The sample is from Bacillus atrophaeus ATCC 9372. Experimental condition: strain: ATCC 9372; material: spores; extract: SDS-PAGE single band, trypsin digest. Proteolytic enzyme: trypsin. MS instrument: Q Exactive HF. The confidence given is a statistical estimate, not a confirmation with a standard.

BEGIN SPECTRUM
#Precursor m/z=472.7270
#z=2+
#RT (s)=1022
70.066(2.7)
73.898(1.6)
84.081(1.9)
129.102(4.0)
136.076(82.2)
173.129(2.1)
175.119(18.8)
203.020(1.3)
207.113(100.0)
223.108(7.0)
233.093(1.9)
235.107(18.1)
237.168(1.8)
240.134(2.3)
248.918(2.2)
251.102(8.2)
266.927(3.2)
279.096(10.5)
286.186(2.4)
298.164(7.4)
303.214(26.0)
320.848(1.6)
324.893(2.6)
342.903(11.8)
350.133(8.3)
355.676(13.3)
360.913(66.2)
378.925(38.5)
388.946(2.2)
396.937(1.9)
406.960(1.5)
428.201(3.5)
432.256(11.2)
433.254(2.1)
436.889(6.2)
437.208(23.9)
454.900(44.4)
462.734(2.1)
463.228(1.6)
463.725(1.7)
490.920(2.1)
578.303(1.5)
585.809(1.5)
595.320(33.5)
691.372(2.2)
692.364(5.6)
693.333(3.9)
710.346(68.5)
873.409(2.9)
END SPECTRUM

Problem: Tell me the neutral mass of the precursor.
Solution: Take the m/z, subtract 1.00728, multiply what remains by 2, and you get 943.439 Da.

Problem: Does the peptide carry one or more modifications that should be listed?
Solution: No reportable modification.

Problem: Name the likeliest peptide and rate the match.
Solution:
#1 AYDYEKR (confident)

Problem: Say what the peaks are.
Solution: 84.081 [immonium K-NH3], 136.076 [immonium Y], 175.119 [y(1)], 207.113 [a(2)], 235.107 [b(2)], 251.102 [internal YD-CO], 279.096 [internal YD], 286.186 [y(2)-NH3], 298.164 [y(4)++], 303.214 [y(2)], 350.133 [b(3)], 355.676 [y(5)++], 428.201 [y(6)-H2O++], 432.256 [y(3)], 437.208 [y(6)++], 463.725 [p-H2O++], 595.320 [y(4)], 710.346 [y(5)], 873.409 [y(6)]

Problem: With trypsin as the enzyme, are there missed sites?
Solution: Missed cleavages: 1; C-terminal to K6.

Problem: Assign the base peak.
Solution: m/z 207.113, ion a(2), the first 2 residues (AY), charge 1+, minus CO.

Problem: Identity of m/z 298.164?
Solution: m/z: 298.164 | Ion: y(4)++ | Description: the last 4 residues (YEKR), charge 2+

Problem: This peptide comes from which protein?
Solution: DUF308 domain-containing protein (BATR1942_10850, A0ABM5LYY5), residues 2 to 8.